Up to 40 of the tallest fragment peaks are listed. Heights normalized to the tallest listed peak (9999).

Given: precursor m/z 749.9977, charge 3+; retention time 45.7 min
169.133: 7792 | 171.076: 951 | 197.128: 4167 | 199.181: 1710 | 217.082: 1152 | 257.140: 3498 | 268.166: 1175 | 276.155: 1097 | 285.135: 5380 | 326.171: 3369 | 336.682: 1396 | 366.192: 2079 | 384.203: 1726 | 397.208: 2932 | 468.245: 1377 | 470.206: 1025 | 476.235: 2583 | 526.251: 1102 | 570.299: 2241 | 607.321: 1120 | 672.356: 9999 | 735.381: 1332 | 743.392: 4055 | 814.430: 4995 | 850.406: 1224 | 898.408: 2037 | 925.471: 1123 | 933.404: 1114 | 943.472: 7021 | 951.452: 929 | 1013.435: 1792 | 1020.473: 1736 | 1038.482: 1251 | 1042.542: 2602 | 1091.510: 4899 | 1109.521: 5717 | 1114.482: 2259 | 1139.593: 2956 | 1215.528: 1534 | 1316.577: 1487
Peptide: HFVWTTC[Carbamidomethyl]TTTDGNKEC[Carbamidomethyl]YK
Confidence: 0.90
Lower-ranked matches: none close
Monoisotopic mass: 2246.9725 Da | Mass error: -0.5 ppm | Share of listed intensity explained: 21% | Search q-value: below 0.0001 | Taxon: Entamoeba histolytica | Order taken from the database: H1-F2, W4-C7, G12-E15, C16-K18
Annotated peaks:
m/z 257.140: a2
m/z 285.135: b2
m/z 366.192: b3-18
m/z 384.203: b3
m/z 470.206: y3
m/z 898.408: y7
m/z 1013.435: y8
m/z 1114.482: y9
m/z 1215.528: y10
m/z 1316.577: y11
Probably co-isolated: LLDQHQDTSAPVEAAPVAEEK, 3+, precursor 750.04. Ions: y2 276.155, y4 476.235, b5 607.321, y6 672.356, b6 735.381, y7 743.392, y8 814.430, b7 850.406, y9 943.472, b8 951.452, b9 1038.482, y10 1042.542, b10 1109.521, y11 1139.593

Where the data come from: The material is from Entamoeba histolytica HM-1:IMSS. Sample conditions: strain: HM-1:IMSS; material: trophozoites; genotype: HA-EhRacM overexpression; treatment: DSP crosslinking; medium: BIS medium; extract: anti-HA co-immunoprecipitation eluate. Protease used: trypsin. Mass spectrometer: Orbitrap Fusion Lumos.